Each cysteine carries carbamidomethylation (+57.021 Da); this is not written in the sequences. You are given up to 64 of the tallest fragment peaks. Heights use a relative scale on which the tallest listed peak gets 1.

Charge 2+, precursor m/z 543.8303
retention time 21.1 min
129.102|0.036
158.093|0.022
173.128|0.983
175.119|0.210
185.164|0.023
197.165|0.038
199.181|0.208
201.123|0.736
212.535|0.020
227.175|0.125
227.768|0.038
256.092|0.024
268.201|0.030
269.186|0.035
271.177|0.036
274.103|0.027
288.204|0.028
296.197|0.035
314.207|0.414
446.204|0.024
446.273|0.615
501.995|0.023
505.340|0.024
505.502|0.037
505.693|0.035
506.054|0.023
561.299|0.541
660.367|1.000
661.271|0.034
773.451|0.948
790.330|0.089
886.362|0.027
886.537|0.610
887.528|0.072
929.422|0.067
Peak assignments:
| m/z | ion |
|---|---|
| 175.119 | y1 |
| 288.204 | y2 |
| 446.273 | y4 |
| 561.299 | y5 |
| 660.367 | y6 |
| 773.451 | y7 |
| 886.537 | y8 |
| 201.123 | b2 |
| 314.207 | b3 |
| 158.093 | y1-NH3 |
| 271.177 | y2-NH3 |
| 296.197 | b3-H2O |
| 173.128 | a2 |
| 199.181 | internal-LL-CO |
| 227.175 | internal-LL |
| 256.092 | internal-DSA-H2O |
| 274.103 | internal-DSA |
Possible peptides:
- SLLLVDSALR (confidence 0.99)
Monoisotopic mass: 1085.6445 Da
Precursor mass error: +1.5 ppm
Cleavages seen: 7 of 9
From protein: Anthranilate synthase component 1 (trpE, P00895)
Residues: 51-60
Taxon: Escherichia coli
Observed mass: 1085.646 Da

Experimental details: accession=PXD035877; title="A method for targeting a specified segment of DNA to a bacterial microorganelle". Sample species: Escherichia coli. Experimental condition: strain: JW0336 (Keio collection, lacI deletion); material: affinity-purified Pdu microcompartments; treatment: L-arabinose induction; dose: 0.4% L-arabinose; time: 1 h induction; medium: M9 minimal medium with 0.2% glucose; extract: SDS-PAGE gel band tryptic digest; method: nanoLC C18, solariX XR FT-ICR, HCD MS/MS. Digestion of the proteins employed trypsin. Spectra were acquired by HCD fragmentation.